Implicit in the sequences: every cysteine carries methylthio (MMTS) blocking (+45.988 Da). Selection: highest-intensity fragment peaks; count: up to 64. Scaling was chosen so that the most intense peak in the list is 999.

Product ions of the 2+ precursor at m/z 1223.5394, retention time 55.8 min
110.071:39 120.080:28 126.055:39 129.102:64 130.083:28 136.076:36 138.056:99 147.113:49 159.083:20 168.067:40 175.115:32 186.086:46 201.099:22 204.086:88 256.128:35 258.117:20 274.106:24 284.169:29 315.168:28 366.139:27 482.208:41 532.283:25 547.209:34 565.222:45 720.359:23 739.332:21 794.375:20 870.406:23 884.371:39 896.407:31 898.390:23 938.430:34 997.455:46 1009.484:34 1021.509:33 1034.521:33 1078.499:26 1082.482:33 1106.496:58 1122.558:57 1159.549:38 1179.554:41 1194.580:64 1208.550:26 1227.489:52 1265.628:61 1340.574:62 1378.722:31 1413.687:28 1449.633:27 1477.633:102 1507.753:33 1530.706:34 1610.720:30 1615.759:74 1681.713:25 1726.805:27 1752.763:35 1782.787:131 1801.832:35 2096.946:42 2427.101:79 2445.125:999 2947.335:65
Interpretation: SFDSGAVYAAHLDN[Deamidated]ISDAESCVK (probable)
Chemical formula: C103H156N26O39S2
Error: +7.3 ppm
Bond coverage: 10 of 22
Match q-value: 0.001
Stretches of unproven order: S1-D3, S4-A6, Y8-A9, D13-N14, I15-E19, S20-V22
Labelled peaks: 1782.787 (y(16)), 1477.633 (y(13)), 129.102 (y(1)-H2O), 1340.574 (y(12)), 1106.496 (b(11)), 1227.489 (y(11)), 147.113 (y(1)), 565.222 (b(6)), 2096.946 (y(20)), 482.208 (y(4)), 110.071 (H immonium), 136.076 (Y immonium), 547.209 (b(6)-H2O), 315.168 (int(SGAV)), 120.080 (F immonium), 1449.633 (b(14)), 1078.499 (a(11)), 274.106 (int(SDA)), 870.406 (a(9)), 898.390 (b(9)), 739.332 (y(13) 2+)

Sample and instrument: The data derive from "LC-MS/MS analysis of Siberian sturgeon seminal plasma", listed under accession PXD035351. In terms of species, the sample is from Acipenser baerii. Recorded for this sample: material: seminal plasma; treatment: LH-RH injection. Protein cleavage by trypsin. The data come from Orbitrap Exploris 480.